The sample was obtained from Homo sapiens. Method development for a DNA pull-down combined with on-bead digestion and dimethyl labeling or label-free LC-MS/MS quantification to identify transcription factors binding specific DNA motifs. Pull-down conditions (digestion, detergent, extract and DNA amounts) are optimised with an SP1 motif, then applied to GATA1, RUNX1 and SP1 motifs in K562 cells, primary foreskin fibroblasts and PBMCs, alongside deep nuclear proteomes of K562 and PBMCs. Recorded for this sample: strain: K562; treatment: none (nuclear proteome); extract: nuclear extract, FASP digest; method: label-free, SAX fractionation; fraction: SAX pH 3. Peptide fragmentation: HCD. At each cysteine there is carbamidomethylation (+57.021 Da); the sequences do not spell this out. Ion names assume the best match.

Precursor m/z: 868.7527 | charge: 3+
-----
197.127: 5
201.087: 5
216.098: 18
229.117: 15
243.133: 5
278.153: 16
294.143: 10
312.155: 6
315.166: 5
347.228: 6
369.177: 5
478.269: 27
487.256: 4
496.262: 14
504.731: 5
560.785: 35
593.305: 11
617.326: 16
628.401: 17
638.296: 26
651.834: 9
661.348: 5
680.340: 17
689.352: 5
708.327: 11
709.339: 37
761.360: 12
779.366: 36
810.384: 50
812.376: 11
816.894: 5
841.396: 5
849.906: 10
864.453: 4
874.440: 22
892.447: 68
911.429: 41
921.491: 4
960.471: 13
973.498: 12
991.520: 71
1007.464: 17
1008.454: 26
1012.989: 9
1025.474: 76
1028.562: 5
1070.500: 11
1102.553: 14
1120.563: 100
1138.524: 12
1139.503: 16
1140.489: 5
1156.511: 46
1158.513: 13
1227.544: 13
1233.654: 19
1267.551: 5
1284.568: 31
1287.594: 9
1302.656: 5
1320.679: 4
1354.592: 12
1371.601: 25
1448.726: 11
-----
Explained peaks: 278.153 y2, 478.269 y4, 638.296 y5, 709.339 y6, 810.384 y7, 911.429 y8, 1025.474 y9, 1156.511 y10, 1227.544 y11, 1284.568 y12, 1371.601 y13, 201.087 b2, 593.305 b6, 708.327 b7, 779.366 b8, 892.447 b9, 991.520 b10, 496.262 b10++, 1120.563 b11, 560.785 b11++, 1233.654 b12, 617.326 b12++, 1320.679 b13, 689.352 b14++, 1448.726 b15, 1007.464 y9-H2O, 1008.454 y9-NH3, 504.731 y9-NH3++, 1267.551 y12-NH3, 1354.592 y13-NH3, 761.360 b8-H2O, 874.440 b9-H2O, 973.498 b10-H2O, 487.256 b10-H2O++, 1102.553 b11-H2O, 1302.656 b13-H2O, 651.834 b13-H2O++, 680.340 b14-H2O++, 864.453 a9, 216.098 internal NT, 229.117 internal VE, 243.133 internal EL
Candidate: EALAAHDALVELSGAMNTTACSLMK - 99%
Formula: C108H182N30O38S3 | Theoretical neutral mass: 2603.2393 Da | Matched intensity: 84% | Bonds covered: 18 of 24